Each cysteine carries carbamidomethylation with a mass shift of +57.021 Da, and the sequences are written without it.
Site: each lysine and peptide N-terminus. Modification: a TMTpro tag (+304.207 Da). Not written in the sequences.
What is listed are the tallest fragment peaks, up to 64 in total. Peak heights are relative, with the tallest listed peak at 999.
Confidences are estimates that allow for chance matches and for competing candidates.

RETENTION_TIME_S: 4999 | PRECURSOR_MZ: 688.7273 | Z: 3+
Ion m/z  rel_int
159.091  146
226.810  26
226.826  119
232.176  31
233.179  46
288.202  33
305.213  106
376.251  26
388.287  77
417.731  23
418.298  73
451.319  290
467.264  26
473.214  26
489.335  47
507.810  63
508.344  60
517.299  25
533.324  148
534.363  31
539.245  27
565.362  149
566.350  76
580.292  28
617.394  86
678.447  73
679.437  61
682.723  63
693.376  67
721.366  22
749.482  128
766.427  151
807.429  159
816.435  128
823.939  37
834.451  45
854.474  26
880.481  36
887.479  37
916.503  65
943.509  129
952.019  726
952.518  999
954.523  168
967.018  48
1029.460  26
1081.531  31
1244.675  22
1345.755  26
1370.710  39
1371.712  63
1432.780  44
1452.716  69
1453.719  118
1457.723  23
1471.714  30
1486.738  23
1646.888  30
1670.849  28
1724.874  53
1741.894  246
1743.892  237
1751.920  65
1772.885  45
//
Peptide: LDVSTTESLLIDK with a sodium ion in place of a proton (+21.982 Da); the site is not settled (90%)
Peak identities: 305.213 (intact tag), 418.298 (b1), 451.319 (y1), 533.324 (b2), 566.350 (y2), 679.437 (y3), 682.723 (p-H2O³⁺), 766.427 (y11²⁺), 823.939 (y12²⁺), 1345.755 (y9), 1432.780 (y10), 1646.888 (y12)

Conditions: Digestion enzyme: trypsin. MS used: Orbitrap Fusion Lumos.